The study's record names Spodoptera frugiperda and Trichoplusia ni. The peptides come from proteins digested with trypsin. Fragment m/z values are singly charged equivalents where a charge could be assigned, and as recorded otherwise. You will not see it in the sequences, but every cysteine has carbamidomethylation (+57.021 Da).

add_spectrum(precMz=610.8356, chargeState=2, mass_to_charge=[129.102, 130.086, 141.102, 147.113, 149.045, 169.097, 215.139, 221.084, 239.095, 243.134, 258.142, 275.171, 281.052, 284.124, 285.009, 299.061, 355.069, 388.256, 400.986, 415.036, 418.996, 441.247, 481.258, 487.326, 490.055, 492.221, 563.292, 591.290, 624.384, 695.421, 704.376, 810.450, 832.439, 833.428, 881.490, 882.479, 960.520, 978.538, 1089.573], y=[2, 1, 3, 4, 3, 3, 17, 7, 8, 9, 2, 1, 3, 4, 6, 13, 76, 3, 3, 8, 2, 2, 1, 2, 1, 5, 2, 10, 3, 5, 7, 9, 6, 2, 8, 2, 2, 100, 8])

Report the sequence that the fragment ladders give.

The precursor ion (m/z 610.8356, charge 2+) has a neutral mass of 1219.657 Da.

The y-ion series, read from the C-terminus, with a start of 19.018 (water plus a proton):
y1 147.113: +128.095 = K
y2 275.171: +128.058 = Q
y3 388.256: +113.085 = L/I
y4 487.326: +99.070 = V
y5 624.384: +137.058 = H
y6 695.421: +71.037 = A
y7 810.450: +115.029 = D
y8 881.490: +71.040 = A
y9 978.538: +97.048 = P
Final y -> MH+: 242.13 = a gap that may be E + L/I, or K + N (this step gives no order)

Sequence with mass gaps: <gap 242.13>PADAHVLQK. L = Leu or Ile.

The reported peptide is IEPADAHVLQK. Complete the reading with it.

Gap 242.13 -> IE (242.127)
Whole peptide: calculated 1219.656 Da, measured 1219.657.

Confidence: secure
Peak assignments: 147.113 = y1+ | 275.171 = y2+ | 388.256 = y3+ | 487.326 = y4+ | 624.384 = y5+ | 695.421 = y6+ | 810.450 = y7+ | 881.490 = y8+ | 441.247 = y8++ | 978.538 = y9+ | 243.134 = b2+ | 129.102 = y1-H2O+ | 130.086 = y1-NH3+ | 258.142 = y2-NH3+ | 960.520 = y9-H2O+ | 481.258 = y9-NH3++ | 1089.573 = y10-H2O+ | 215.139 = a2+ | 141.102 = internal PA-CO | 169.097 = internal PA | 284.124 = internal PAD | 492.221 = internal PADAH | 591.290 = internal PADAHV